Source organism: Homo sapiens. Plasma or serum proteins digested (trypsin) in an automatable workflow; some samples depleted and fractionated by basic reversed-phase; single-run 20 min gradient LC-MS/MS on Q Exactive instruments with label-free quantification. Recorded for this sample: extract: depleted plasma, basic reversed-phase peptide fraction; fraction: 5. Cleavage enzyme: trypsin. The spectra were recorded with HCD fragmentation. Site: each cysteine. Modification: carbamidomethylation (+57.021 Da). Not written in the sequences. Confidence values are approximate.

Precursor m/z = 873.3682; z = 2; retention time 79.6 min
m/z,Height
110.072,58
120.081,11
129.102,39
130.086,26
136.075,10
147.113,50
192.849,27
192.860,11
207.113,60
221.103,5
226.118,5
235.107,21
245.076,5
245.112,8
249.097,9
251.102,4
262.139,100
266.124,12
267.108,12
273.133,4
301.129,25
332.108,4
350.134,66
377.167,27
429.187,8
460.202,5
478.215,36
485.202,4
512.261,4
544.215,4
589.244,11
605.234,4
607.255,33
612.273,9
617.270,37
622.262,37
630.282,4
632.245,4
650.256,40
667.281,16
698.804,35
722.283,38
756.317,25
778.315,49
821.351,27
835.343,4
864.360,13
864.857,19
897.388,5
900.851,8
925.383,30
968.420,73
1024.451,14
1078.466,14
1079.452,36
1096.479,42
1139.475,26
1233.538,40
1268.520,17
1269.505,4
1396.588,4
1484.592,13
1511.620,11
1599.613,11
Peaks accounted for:
110.072,imm H
120.081,imm F
129.102,y1-H2O
130.086,y1-NH3
136.075,imm Y
147.113,y1
207.113,a2
235.107,b2
245.076,DE internal
245.112,y2-NH3
262.139,y2
266.124,HQ internal
273.133,YH-CO internal
301.129,YH internal
332.108,TN[Deamidated]D internal
350.134,b3
377.167,y3
429.187,YHQ internal
460.202,y4-H2O
478.215,y4
512.261,HQFV internal
544.215,DYHQ internal
589.244,y5-H2O
607.255,y5
617.270,y10++
622.262,a5
632.245,b5-H2O
650.256,b5
698.804,y11++
722.283,y6
756.317,y12++
778.315,b6
821.351,y7
864.360,p-H2O++
864.857,p-NH3++
897.388,a7
925.383,b7
968.420,y8
1024.451,b8
1078.466,y9-H2O
1079.452,y9-NH3
1096.479,y9
1139.475,b9
1233.538,y10
1268.520,b10
1396.588,y11
1484.592,b12
1511.620,y12
1599.613,b13
Peptide matches:
#1 SFDYHQFVDETN[Deamidated]DK (99%)
Molecular formula: C77H104N18O29; Calculated monoisotopic mass: 1744.7217 Da; Intensity explained: 91%; Protein match: Apolipoprotein B-100 (APOB, P04114); Position in protein: 2429-2442; Precursor neutral mass: 1744.722 Da